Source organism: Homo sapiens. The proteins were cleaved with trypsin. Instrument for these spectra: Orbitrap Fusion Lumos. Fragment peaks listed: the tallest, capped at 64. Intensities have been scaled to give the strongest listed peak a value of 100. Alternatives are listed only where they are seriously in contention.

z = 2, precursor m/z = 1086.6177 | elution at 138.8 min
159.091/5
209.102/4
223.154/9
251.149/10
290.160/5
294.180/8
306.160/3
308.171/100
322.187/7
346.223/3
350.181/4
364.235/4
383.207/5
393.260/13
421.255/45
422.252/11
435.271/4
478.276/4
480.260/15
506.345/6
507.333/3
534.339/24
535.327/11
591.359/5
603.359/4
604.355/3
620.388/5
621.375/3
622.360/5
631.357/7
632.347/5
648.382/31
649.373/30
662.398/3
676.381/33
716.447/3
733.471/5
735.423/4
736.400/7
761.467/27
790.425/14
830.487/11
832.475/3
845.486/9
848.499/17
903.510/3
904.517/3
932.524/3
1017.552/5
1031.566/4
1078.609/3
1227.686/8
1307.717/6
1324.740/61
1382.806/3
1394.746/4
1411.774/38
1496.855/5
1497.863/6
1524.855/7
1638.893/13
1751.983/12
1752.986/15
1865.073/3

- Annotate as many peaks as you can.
  294.180 y2, 480.260 y3, 676.381 y5, 790.425 y6, 903.510 y7, 1017.552 y8, 1227.686 y10, 1324.740 y11, 1411.774 y12, 1524.855 y13, 1638.893 y14, 1751.983 y15, 1865.073 y16, 308.171 b3, 421.255 b4, 534.339 b5, 648.382 b6, 761.467 b7, 848.499 b8, 1382.806 b13, 1496.855 b14, 1307.717 y11-NH3, 1394.746 y12-NH3, 290.160 b3-H2O, 631.357 b6-NH3, 830.487 b8-H2O, 393.260 a4, 506.345 a5, 620.388 a6, 733.471 a7, 209.102 int. AH, 223.154 int. HI-CO, 251.149 int. HI, 322.187 int. AHI, 364.235 int. HIL, 383.207 int. PVW, 435.271 int. AHIL, 478.276 int. HILN, 535.327 int. PPLNL, 159.091 imm(W), 904.517 y7 13C, 1497.863 b14 13C, 1752.986 y15 13C

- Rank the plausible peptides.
  VAHILNISPPLNLNPVWFK
Estimated confidence: 0.99

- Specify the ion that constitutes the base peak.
  The peak at m/z 308.171 is b3: the first 3 residues (VAH), charge 1+.

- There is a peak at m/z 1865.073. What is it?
  The signal at m/z 1865.073 is annotated y16: the last 16 residues (ILNISPPLNLNPVWFK), charge 1+.

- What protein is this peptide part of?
  Hydroxysteroid dehydrogenase-like protein 2 (HSDL2, Q6YN16), residues 145 to 163.

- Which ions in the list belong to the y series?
  y2, y3, y5, y6, y7, y8, y10, y11, y12, y13, y14, y15 and y16.